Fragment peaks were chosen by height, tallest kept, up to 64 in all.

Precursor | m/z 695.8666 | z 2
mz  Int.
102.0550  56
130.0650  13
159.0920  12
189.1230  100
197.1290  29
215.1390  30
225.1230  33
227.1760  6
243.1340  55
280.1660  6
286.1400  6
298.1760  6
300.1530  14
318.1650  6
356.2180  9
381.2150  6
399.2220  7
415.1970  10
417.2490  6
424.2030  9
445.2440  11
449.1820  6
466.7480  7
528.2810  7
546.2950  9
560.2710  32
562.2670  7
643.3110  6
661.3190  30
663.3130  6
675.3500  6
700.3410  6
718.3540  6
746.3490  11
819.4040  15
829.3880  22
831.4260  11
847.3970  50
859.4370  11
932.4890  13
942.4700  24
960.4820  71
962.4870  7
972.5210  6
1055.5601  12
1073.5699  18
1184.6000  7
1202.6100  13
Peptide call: TPSLFDWLLELG
Posterior probability: 99%
Alternatives: -
Mods: none; Chemical formula: C67H99N13O19; Intensity explained: 86%; Neutral mass: 1389.719 Da; Residues the ladder does not order: T1-S3, L11-G12
Labelled peaks: y2+ at 189.1230; b8+ at 960.4820; immonium E at 102.0550; LE internal at 243.1340; b7+ at 847.3970; LE-H2O internal at 225.1230; PSLFD internal at 560.2710; LE-CO internal at 215.1390; b6+ at 661.3190; b8-H2O+ at 942.4700; b7-H2O+ at 829.3880; b9+ at 1073.5699; a7+ at 819.4040; y3-H2O+ at 300.1530; a8+ at 932.4890; b10+ at 1202.6100; immonium W at 159.0920; b9-H2O+ at 1055.5601; PSLF internal at 445.2440; PSLFDW internal at 746.3490; DWL internal at 415.1970; LLE internal at 356.2180; b5+ at 546.2950; b4+ at 399.2220; b5-H2O+ at 528.2810; LFDW internal at 562.2670; b10-H2O+ at 1184.6000; LL internal at 227.1760; PSL-H2O internal at 280.1660; b3+ at 286.1400; PSL internal at 298.1760; y3+ at 318.1650; b4-H2O+ at 381.2150; FDW internal at 449.1820; b6-H2O+ at 643.3110

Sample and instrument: The sample was obtained from Mus musculus. Sample details: material: brain. The peptides come from proteins digested with trypsin. Acquired on Q Exactive.